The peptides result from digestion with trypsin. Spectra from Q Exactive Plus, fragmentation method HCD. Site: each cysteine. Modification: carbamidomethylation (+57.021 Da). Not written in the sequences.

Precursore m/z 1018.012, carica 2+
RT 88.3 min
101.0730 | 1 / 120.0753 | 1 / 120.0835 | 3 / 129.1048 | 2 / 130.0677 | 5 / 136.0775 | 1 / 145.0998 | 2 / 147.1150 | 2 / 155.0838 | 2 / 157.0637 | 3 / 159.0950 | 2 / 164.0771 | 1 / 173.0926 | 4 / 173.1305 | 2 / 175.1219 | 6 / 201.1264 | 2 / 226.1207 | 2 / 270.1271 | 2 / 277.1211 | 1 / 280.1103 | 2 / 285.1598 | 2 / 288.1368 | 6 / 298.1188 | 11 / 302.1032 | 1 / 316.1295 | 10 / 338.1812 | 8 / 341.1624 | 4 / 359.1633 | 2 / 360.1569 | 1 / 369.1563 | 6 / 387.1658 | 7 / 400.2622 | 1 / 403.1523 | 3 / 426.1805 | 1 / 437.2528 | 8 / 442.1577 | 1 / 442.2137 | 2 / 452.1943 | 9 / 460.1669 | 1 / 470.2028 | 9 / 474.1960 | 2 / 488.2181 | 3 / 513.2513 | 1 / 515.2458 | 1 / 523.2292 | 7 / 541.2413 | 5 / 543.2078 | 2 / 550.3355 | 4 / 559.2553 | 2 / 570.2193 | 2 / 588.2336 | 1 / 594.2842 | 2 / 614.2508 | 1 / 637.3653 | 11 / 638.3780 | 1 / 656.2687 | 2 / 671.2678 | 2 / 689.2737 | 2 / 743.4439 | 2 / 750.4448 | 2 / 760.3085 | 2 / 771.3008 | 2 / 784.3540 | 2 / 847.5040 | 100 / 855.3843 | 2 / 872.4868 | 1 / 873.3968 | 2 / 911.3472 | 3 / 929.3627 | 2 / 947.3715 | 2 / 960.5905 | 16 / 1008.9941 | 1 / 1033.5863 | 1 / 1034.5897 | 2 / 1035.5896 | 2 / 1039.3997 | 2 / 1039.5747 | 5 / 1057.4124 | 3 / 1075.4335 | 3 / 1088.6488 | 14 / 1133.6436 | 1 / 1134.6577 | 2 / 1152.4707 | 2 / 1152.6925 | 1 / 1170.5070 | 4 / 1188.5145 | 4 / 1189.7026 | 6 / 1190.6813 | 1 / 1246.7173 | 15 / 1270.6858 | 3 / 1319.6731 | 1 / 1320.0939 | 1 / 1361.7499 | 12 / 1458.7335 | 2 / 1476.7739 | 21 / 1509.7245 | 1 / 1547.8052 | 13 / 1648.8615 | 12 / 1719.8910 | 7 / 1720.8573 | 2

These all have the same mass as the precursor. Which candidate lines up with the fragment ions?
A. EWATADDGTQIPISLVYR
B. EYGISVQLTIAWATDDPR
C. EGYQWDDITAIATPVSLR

Final answer: A, EWATADDGTQIPISLVYR. Matched b and y ions by option: 23 for A, 1 for B and 2 for C.

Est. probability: 99%
Annotation: 847.5040 (y7) | 1476.7739 (y13) | 960.5905 (y8) | 1246.7173 (y11) | 1088.6488 (y9) | 1547.8052 (y14) | 1648.8615 (y15) | 1361.7499 (y12) | 298.1188 (b2-18) | 637.3653 (y5) | 316.1295 (b2) | 470.2028 (b4-18) | 338.1812 (y2) | 437.2528 (y3) | 387.1658 (b3) | 1719.8910 (y16) | 288.1368 (a2) | 369.1563 (b3-18) | 1189.7026 (y10) | 175.1219 (y1) | 541.2413 (b5-18) | 1170.5070 (b11-18) | 550.3355 (y4) | 1188.5145 (b11) | 173.0926 (int. AT) | 1057.4124 (b10-18) | 1075.4335 (b10) | 488.2181 (b4) | 929.3627 (b9-18) | 771.3008 (b7-18) | 559.2553 (b5) | 750.4448 (y6) | 947.3715 (b9) | 656.2687 (b6-18) | 1458.7335 (y13-18) | 136.0775 (Y immonium) | 1008.9941 (p-18^2+)